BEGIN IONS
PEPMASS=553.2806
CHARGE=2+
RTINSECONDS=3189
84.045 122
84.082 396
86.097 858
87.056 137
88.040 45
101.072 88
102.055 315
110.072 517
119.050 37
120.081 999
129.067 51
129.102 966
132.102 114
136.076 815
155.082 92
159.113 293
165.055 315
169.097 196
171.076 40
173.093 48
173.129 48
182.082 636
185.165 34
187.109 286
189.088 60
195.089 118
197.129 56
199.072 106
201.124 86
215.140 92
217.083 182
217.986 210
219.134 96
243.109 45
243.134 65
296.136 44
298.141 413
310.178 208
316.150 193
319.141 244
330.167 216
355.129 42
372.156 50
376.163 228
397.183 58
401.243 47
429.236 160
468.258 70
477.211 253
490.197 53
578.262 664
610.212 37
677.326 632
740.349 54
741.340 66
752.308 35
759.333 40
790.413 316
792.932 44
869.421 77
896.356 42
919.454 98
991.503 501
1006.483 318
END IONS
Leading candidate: VSELVTTGHY, 99%
Modifications: none | Chemical formula: C49H76N12O17 | Theoretical neutral mass: 1104.5451 Da | Error: +1.4 ppm | Matched intensity: 63% | Backbone bonds with an ion: 9 of 9 | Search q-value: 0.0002 | Species: Homo sapiens | Order not shown by the fragments: none
Annotated peaks: 86.097 (Imm-L/I); 136.076 (Imm-Y); 578.262 (y5); 182.082 (y1); 677.326 (y6); 110.072 (Imm-H); 298.141 (b3-H2O); 1006.483 (y9); 790.413 (y7); 102.055 (Imm-E); 159.113 (a2); 187.109 (b2); 477.211 (y4); 319.141 (y2); 376.163 (y3); 330.167 (int(SEL)); 169.097 (b2-H2O); 316.150 (b3); 217.083 (int(SE)); 429.236 (b4); 84.045 (Imm-E-H2O); 195.089 (int(GH)); 199.072 (int(SE-H2O)); 919.454 (y8); 215.140 (int(EL-CO)); 201.124 (int(VT)); 243.134 (int(EL)); 189.088 (int(SE-CO)); 397.183 (int(TTGH)); 173.129 (int(VT-CO)); 401.243 (a4); 296.136 (int(TGH))

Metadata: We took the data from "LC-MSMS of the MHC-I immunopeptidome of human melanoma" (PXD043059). Source species: Homo sapiens. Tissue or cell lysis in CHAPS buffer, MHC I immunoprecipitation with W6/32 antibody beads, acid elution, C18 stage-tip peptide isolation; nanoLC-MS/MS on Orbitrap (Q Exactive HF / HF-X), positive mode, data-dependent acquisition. Sample details: extract: MHC class I immunoprecipitated peptides. The peptides were measured without protease digestion.